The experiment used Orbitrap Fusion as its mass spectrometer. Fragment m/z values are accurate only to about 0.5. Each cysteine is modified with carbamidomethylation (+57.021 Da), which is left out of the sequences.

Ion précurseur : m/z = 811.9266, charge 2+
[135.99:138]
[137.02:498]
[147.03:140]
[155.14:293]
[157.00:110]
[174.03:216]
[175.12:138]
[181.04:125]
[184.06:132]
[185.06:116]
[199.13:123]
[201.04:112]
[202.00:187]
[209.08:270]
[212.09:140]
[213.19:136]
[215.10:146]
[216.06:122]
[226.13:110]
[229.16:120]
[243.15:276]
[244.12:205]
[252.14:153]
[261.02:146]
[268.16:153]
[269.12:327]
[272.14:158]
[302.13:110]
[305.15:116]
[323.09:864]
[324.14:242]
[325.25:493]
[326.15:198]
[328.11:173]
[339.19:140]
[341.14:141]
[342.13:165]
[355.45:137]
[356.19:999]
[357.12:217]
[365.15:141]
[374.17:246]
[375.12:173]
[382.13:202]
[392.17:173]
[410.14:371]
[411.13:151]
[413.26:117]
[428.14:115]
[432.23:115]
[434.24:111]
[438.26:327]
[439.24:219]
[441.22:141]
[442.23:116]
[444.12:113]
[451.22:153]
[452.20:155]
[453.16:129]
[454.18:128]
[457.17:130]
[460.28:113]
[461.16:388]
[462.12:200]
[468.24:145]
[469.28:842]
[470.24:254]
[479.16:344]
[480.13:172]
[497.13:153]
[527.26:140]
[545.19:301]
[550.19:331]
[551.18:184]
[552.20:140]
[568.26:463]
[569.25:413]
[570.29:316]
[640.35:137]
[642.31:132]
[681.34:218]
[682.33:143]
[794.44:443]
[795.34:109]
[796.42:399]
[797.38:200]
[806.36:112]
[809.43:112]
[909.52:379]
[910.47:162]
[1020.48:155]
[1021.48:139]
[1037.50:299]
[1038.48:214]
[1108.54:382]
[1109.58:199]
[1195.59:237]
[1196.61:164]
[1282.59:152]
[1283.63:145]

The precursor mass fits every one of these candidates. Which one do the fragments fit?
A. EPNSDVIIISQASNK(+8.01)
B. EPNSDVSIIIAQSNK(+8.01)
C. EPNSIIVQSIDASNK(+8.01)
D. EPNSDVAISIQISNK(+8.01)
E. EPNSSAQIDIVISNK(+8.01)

Final answer: E, EPNSSAQIDIVISNK(+8.01).

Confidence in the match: very high
Matched peaks: 155.14 y1 +K(+8.01), 269.12 y2 +N, 356.19 y3 +S, 469.28 y4 +I, 568.26 y5 +V, 681.34 y6 +I, 796.42 y7 +D, 909.52 y8 +I, 1108.54 y10 +AQ, 1195.59 y11 +S, 1282.59 y12 +S, 341.14 b3 +EPN, 428.14 b4 +S, 137.02 y1-H2O, 252.14 y2-NH3, 451.22 y4-H2O, 452.20 y4-NH3, 209.08 b2-H2O, 323.09 b3-H2O, 410.14 b4-H2O, 497.13 b5-H2O, 809.43 b8-H2O, 199.13 a2, 1037.50 y9 or b10-H2O, 357.12 y3 isotope, 470.24 y4 isotope, 797.38 y7 isotope, 910.47 y8 isotope, 1109.58 y10 isotope, 1196.61 y11 isotope, 1283.63 y12 isotope